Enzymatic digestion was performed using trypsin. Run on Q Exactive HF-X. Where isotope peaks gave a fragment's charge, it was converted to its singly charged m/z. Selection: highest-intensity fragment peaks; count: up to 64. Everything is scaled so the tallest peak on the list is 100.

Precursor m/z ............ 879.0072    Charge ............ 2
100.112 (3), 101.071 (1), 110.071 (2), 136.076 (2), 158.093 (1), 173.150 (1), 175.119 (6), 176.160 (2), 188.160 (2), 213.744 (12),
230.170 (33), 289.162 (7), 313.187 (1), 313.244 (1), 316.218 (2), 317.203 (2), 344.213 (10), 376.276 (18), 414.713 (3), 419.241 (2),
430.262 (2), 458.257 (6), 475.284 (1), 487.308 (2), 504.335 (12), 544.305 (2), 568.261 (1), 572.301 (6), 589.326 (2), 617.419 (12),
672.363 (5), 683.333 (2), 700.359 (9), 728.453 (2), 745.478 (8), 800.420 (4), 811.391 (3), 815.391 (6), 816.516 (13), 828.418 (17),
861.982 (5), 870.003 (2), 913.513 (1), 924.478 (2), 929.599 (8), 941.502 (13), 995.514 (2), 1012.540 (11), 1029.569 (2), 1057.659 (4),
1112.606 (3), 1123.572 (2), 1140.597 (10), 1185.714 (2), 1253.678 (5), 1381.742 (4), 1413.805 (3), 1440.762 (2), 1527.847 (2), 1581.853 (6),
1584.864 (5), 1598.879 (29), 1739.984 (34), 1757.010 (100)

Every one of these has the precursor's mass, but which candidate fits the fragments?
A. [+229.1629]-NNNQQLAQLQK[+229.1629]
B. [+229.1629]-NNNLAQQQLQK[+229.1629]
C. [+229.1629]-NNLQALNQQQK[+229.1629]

Pick A, [+229.1629]-NNNQQLAQLQK[+229.1629]. b and y ions with a match: 19 for A, 13 for B and 7 for C.

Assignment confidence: 0.99
Fragment assignments: 1757.010 = precursor; 230.170 = cleaved tag; 376.276 = y1; 828.418 = b5; 816.516 = y5; 941.502 = b6; 617.419 = y3; 504.335 = y2; 1012.540 = b7; 1140.597 = b8; 344.213 = b1; 700.359 = b4; 745.478 = y4; 929.599 = y6; 572.301 = b3; 458.257 = b2; 1253.678 = b9; 672.363 = a4; 800.420 = a5; 1057.659 = y7; 1381.742 = b10; 1112.606 = a8; 811.391 = b5-NH3; 1413.805 = y10; 430.262 = a2; 728.453 = y4-NH3; 924.478 = b6-NH3; 316.218 = a1; 1185.714 = y8; 870.003 = precursor-H2O++; 487.308 = y2-NH3; 683.333 = b4-NH3; 1123.572 = b8-NH3; 544.305 = a3; 995.514 = b7-NH3; 101.071 = immonium Q; 913.513 = a6; 313.187 = int. QLA